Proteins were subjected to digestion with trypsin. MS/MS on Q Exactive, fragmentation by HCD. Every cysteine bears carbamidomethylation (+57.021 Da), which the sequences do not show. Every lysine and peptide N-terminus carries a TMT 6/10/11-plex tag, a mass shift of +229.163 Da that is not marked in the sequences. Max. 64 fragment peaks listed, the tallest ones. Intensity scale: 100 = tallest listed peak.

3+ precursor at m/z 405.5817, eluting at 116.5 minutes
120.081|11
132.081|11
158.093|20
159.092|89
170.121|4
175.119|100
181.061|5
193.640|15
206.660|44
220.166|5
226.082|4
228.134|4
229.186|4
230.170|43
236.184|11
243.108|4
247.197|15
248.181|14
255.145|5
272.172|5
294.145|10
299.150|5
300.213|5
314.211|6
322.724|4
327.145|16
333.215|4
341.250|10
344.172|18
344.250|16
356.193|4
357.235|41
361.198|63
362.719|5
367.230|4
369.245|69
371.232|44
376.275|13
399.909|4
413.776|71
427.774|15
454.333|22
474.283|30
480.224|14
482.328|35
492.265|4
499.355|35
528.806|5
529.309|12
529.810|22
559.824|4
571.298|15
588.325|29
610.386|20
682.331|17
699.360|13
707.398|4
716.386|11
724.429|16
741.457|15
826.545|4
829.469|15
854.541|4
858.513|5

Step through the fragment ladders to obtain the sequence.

For precursor m/z 405.5817 and charge 3+: neutral mass 1213.723 Da.

y ladder, starting at 19.018 for water plus a proton, read from the C-terminus:
y1 175.119: +156.101 = R
y2 361.198: +186.079 = W
y3 474.283: +113.085 = L/I
y4 588.325: +114.042 = N
y5 716.386: +128.061 = Q
y6 829.469: +113.083 = L/I
Going from the last y ion to the whole peptide (MH+): 385.26 = R with the terminal +229.16

From the N-terminus, the b series, with one proton (1.007) as its origin:
b2 499.355: +498.348 = a gap that fits L/I + R, after taking off the terminal +229.16 (order open)
b4 741.457: +242.102 = a gap that fits N + Q (order open)
b5 854.541: +113.084 = L/I
Delta mass, final b ion to full peptide (MH+ minus water): 342.18 = a gap that fits R + W (order open)

The peptide assignment is RLQNLWR, for which the calculated mass is 1213.725 Da. Telling L from I takes more than these masses.

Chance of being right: 99%
Fragment matches: 158.093 is y1-NH3+; 159.092 is immonium W; 175.119 is y1+; 193.640 is b1++; 228.134 is int(NL); 230.170 is whole tag; 243.108 is int(QN); 314.211 is b3++; 344.172 is y2-NH3+; 356.193 is int(LQN); 361.198 is y2+; 362.719 is b4-NH3++; 371.232 is b4++; 399.909 is prec-NH3+++; 427.774 is b5++; 474.283 is y3+; 482.328 is b2-NH3+; 499.355 is b2+; 571.298 is y4-NH3+; 588.325 is y4+; 610.386 is b3-NH3+; 699.360 is y5-NH3+; 716.386 is y5+; 724.429 is b4-NH3+; 741.457 is b4+; 826.545 is a5+; 829.469 is y6+; 854.541 is b5+